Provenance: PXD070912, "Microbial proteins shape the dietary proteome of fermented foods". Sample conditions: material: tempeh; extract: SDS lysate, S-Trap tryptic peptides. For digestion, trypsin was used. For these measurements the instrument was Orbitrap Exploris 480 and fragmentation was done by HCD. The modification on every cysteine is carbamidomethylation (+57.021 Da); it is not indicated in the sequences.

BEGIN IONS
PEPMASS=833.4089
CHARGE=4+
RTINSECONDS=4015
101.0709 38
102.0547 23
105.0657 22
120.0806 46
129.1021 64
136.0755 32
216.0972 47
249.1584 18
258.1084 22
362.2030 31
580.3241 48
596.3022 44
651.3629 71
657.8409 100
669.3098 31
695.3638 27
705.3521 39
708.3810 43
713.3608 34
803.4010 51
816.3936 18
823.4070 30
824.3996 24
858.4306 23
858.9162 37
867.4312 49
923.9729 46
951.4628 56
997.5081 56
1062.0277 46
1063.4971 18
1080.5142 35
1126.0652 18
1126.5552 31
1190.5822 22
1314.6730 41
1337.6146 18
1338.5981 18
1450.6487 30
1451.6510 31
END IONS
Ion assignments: immonium Q at 101.0709 | immonium E at 102.0547 | immonium F at 120.0806 | y1-H2O at 129.1021 | immonium Y at 136.0755 | int. QS at 216.0972 | int. QE at 258.1084 | y3 at 362.2030 | b4 at 580.3241 | b5 at 651.3629 | y12²⁺ at 657.8409 | b11²⁺ at 669.3098 | y7 at 705.3521 | b6 at 708.3810 | y13-NH3²⁺ at 713.3608 | y14²⁺ at 803.4010 | b7 at 823.4070 | y15-H2O²⁺ at 858.4306 | y15-NH3²⁺ at 858.9162 | y15²⁺ at 867.4312 | y16²⁺ at 923.9729 | b8 at 951.4628 | y17²⁺ at 997.5081 | y18²⁺ at 1062.0277 | b9 at 1080.5142 | y19²⁺ at 1126.0652 | y20²⁺ at 1190.5822 | y12 at 1314.6730 | b11 at 1337.6146
Putative peptide: RFYLAGN[Deamidated]QEQEFLQYQPQKQQGGTQSQK
How sure: high
PTMs: deamidation on N7 | Intensity explained: 81% | Backbone bonds with an ion: 14 of 27 | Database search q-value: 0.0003 | Residues whose order the peaks leave open: R1-L4, Y15-Q16, P17-Q21, G22-Q25, S26-K28